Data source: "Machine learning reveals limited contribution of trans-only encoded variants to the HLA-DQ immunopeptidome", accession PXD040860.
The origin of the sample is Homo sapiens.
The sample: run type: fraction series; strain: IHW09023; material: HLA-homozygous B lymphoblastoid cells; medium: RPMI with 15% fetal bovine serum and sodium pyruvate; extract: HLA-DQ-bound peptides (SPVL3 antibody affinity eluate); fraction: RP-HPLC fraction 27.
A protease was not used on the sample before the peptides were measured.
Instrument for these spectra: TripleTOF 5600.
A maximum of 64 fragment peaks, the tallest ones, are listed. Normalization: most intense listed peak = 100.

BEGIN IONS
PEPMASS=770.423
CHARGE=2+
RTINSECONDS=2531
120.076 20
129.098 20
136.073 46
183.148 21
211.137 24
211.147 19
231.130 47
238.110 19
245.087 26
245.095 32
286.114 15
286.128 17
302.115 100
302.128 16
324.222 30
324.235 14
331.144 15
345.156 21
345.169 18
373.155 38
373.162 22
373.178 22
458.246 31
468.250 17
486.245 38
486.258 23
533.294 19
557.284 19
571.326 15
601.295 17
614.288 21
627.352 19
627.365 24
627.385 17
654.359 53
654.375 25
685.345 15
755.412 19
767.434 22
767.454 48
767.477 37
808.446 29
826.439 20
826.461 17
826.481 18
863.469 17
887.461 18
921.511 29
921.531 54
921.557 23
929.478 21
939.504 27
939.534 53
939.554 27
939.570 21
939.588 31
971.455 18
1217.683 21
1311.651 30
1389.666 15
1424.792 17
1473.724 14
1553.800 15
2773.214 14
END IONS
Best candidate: ATPLLMQALPM[Oxidation]GALP, 0.90
PTMs: oxidation on M11; Formula: C69H118N16O19S2; Theoretical neutral mass: 1538.8201 Da; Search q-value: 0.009; Taxon: Homo sapiens
Ions assigned: 211.147 is y_2-H2O+, 601.295 is y_6+, 627.352 is b_6+, 755.412 is b_7+, 808.446 is b_8-H2O+, 826.439 is b_8+, 921.531 is b_9-H2O+, 939.534 is b_9+, 1311.651 is b_13+, 1424.792 is b_14+